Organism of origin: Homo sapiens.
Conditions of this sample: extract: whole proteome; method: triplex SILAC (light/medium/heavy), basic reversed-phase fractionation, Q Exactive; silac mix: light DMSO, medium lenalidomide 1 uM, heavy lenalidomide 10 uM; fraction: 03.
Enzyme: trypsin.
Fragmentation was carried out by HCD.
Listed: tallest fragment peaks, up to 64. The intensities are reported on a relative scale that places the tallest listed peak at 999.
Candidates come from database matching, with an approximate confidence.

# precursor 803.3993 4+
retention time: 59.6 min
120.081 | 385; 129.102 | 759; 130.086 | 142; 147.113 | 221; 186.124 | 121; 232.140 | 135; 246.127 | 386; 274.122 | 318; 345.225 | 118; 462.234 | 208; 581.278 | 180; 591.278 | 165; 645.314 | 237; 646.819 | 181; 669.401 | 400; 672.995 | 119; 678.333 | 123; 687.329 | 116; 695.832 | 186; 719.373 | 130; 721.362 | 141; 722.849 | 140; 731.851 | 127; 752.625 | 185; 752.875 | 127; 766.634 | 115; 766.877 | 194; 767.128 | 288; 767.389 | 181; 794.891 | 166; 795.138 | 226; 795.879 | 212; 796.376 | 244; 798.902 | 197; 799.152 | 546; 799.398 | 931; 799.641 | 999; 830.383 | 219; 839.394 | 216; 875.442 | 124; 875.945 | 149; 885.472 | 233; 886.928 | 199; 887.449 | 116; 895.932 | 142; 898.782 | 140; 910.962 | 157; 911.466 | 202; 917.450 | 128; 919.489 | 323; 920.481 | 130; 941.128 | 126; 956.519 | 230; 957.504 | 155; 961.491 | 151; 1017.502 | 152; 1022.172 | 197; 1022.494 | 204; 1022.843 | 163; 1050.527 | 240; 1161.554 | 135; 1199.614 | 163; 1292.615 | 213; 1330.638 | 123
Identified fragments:
120.081 F immonium
129.102 y1-H2O
130.086 y1-NH3
147.113 y1
186.124 int(GK)
462.234 y3
581.278 b10 2+
591.278 y4
645.314 b11 2+
646.819 y10 2+
678.333 b18 3+
687.329 b12-NH3 2+
695.832 b12 2+
719.373 y5
722.849 b13-NH3 2+
766.634 y26 4+
795.879 b14 2+
796.376 b14 2+ iso1
798.902 precursor-H2O 4+
799.152 precursor-NH3 4+
799.398 precursor-NH3 4+ iso1
799.641 precursor-NH3 4+ iso2
830.383 b15-H2O 2+
839.394 b15 2+
875.442 y14 2+
875.945 y14 2+ iso1
885.472 b8-H2O
886.928 b16-H2O 2+
895.932 b16 2+
910.962 y15 2+
911.466 y15 2+ iso1
919.489 y7
941.128 y23 3+
961.491 y16 2+
1022.172 b26 3+
1050.527 y8
1161.554 b10
1292.615 y10
Ranking: {"FGGKELRDEEQTAESIKNQMTVKEWEK": "high, 99%"}
Monoisotopic mass: 3209.5663 Da; Measured neutral mass: 3209.568 Da